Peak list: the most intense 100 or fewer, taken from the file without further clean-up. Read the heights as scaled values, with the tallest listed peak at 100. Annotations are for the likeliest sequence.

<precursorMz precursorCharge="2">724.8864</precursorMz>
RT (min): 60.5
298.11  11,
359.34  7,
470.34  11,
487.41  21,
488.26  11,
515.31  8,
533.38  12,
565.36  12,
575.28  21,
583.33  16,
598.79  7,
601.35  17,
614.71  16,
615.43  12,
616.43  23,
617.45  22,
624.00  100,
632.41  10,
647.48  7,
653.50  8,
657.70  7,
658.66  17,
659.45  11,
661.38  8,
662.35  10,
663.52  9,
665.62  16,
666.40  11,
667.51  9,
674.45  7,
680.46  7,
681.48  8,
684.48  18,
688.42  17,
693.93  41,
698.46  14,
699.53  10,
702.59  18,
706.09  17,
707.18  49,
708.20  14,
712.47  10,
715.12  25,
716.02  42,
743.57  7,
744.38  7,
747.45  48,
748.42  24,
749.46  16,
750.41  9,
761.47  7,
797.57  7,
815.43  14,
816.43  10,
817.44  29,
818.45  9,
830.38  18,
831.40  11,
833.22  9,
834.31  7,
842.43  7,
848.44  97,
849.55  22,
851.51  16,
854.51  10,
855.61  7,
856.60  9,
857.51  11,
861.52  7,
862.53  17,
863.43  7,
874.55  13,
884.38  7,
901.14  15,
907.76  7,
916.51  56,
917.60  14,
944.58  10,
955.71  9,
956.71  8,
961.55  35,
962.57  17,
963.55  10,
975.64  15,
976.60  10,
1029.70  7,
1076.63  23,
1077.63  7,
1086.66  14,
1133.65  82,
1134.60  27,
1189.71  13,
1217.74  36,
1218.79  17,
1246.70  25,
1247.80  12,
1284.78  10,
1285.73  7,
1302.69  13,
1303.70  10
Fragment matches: y3 +VLK = 359.34 | y4 +Q = 487.41 | y5 +E = 616.43 | y6 +M = 747.45 | y7 +T = 848.44 | y8 +L = 961.55 | y9 +D = 1076.63 | y10 +G = 1133.65 | y11 +I = 1246.70 | y11²⁺ = 624.00 | b5 = 488.26 | b6 +L = 601.35 | b11 = 1189.71 | b12 +L = 1302.69 | b6-H2O = 583.33 | b7-H2O = 684.48 | b8-H2O = 815.43 | b12-H2O = 1284.78 | y4-NH3 or b5-H2O = 470.34 | y8-NH3 or b9-H2O = 944.58 | p-H2O²⁺ = 716.02 | y6 isotope = 748.42 | y7 isotope = 849.55 | y9 isotope = 1077.63 | y10 isotope = 1134.60 | y11 isotope = 1247.80 | b12 isotope = 1303.70
What it could be: {"TTIGDLTMEQVLK": "99%"}
PTMs: none | Elemental formula: C62H109N15O22S | Intensity explained: 43% | Bonds covered: 11 of 12 | Neutral mass: 1447.758 Da

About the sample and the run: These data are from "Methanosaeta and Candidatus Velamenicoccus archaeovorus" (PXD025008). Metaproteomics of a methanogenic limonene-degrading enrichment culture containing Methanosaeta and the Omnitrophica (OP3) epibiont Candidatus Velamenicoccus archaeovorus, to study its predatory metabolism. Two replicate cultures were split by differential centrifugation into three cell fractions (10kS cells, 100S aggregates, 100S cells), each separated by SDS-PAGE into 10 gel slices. Sample details: run type: fraction series; organism: Methanosaeta and Candidatus Velamenicoccus archaeovorus (enrichment culture); material: cells; medium: methanogenic medium with limonene as carbon source; fraction: gel slice 10. Protein cleavage by trypsin. Spectra were recorded on LTQ Orbitrap Velos using CID fragmentation. Expect fragment mass errors of up to 0.5 m/z.